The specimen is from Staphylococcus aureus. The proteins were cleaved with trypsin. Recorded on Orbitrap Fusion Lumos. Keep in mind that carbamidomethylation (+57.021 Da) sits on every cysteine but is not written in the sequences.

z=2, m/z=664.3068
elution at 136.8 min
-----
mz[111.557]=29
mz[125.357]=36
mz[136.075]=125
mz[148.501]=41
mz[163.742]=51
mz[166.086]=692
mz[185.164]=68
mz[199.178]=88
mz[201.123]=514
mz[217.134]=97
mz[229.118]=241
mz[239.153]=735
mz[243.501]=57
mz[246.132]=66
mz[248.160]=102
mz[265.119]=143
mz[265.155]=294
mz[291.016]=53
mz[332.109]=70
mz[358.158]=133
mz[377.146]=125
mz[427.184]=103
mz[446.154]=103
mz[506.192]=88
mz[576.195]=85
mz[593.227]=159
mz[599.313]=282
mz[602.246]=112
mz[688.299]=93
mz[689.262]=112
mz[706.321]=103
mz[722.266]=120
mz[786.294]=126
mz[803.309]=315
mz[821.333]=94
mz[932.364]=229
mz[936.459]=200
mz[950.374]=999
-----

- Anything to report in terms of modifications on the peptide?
  None.

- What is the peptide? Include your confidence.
  1. DLESEDNFLVF: 99%

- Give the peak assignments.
  y1 166.086; a2 201.123; b2 229.118; y2 265.155; internal SED 332.109; b3 358.158; internal DNF 377.146; b4-H2O 427.184; internal SEDN 446.154; b6 689.262; b7 803.309; b8-H2O 932.364; b8 950.374

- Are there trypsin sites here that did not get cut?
  Zero missed sites.

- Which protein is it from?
  DNA gyrase subunit A (gyrA, P20831), residues 607 to 617 (shared; other genes: 5).